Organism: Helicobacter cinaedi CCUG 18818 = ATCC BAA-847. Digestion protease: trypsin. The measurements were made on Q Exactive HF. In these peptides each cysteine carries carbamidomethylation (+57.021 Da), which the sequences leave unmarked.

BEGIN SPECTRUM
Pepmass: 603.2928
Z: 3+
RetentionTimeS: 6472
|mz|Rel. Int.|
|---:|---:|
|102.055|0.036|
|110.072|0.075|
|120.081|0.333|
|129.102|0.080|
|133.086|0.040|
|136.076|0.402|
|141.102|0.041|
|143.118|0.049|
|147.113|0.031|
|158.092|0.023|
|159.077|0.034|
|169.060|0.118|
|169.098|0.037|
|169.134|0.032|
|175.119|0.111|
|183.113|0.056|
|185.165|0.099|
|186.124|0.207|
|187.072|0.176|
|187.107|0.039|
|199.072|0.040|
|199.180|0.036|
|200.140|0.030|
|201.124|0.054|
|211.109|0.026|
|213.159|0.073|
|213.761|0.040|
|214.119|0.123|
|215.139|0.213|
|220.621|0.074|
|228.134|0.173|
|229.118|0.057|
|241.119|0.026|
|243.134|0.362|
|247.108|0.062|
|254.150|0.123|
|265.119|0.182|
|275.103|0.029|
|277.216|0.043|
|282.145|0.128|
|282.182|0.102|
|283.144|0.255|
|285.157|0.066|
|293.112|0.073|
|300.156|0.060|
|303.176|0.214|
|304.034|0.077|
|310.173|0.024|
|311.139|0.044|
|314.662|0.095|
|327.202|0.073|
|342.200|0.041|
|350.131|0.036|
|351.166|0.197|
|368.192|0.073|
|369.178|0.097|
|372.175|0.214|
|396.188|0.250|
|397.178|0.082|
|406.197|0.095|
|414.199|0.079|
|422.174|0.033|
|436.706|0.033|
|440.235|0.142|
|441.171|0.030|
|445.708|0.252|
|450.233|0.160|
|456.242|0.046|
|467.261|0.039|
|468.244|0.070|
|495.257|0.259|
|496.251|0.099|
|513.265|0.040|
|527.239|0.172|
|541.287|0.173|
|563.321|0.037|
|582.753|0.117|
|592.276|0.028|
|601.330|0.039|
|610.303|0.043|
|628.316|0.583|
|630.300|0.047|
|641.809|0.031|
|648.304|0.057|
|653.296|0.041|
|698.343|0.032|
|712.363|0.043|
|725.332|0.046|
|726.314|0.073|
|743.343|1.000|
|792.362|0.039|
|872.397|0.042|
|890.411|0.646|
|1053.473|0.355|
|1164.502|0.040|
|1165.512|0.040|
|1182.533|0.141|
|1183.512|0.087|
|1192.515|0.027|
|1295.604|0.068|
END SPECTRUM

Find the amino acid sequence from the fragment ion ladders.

Precursor m/z = 603.2928, charge = 3+, neutral mass = 1806.857 Da.

y ladder (C-terminus first), start = water + proton (19.018):
y1 175.119: +156.101 = R
y? 303.176: +128.057 = a mass that would fit Q, or A + G
y? 440.235: +137.059 = H
y? 541.287: +101.052 = T
y? 628.316: +87.029 = S
y? 743.343: +115.027 = possibly D
y? 890.411: +147.068 = F
y? 1053.473: +163.062 = Y
y? 1182.533: +129.060 = E
y? 1295.604: +113.071 = L/I
From: last y ion; to: whole peptide (MH+); difference: 512.26 = a gap of unknown composition

b ladder as read from the N-terminus, with a proton (1.007) as the base:
b? 187.072: +186.065 = a mass that would fit W, or A + D, or E + G
b? 300.156: +113.084 = L/I
b? 414.199: +114.043 = N
b? 513.265: +99.066 = V

These singly charged ions give only part of the sequence: [186.065]LNVLEYF[115.027]STH[128.057]R. Read L as L or I.

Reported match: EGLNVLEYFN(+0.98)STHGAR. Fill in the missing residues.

- EG: calculated 186.064, observed 186.065
- N(+0.98): calculated 115.027, observed 115.027
- GA: calculated 128.059, observed 128.057
Its calculated mass is 1806.854 Da, and the precursor gives 1806.857.

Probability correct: 99%
Explained peaks: a1 (102.06), immonium H (110.07), immonium F (120.08), immonium Y (136.08), y1-NH3 (158.09), a2 (159.08), b2-H2O (169.06), y1 (175.12), int VL-CO (185.17), int NV-CO (186.12), b2 (187.07), int LN-CO (200.14), int VL (213.16), int NV (214.12), int LE-CO (215.14), y4^2 (220.62), int LN (228.13), int LE (243.13), int EY-CO (265.12), int EY-H2O (275.10), b3-H2O (282.15), int YF-CO (283.14), int GLN (285.16), int EY (293.11), b3 (300.16), y3 (303.18), int YF (311.14), y6^2 (314.66), int LNV (327.20), int VLE (342.20), y7^2 (372.18), b4-H2O (396.19), int LEY (406.20), b4 (414.20), y8-H2O^2 (436.71), y4 (440.24), int N(+0.98)STH (441.17), y8^2 (445.71), int NVLE (456.24), b5-H2O (495.26), b5 (513.27), y9^2 (527.24), y5 (541.29), y10-H2O^2 (582.75), y6-H2O (610.30), y6 (628.32), y11^2 (648.30), y7-H2O (725.33), y7-NH3 (726.31), y7 (743.34), y8-H2O (872.40), y8 (890.41), y9 (1053.47), y10-H2O (1164.50), y10-H2O M+1 (1165.51), y10 (1182.53), y11 (1295.60)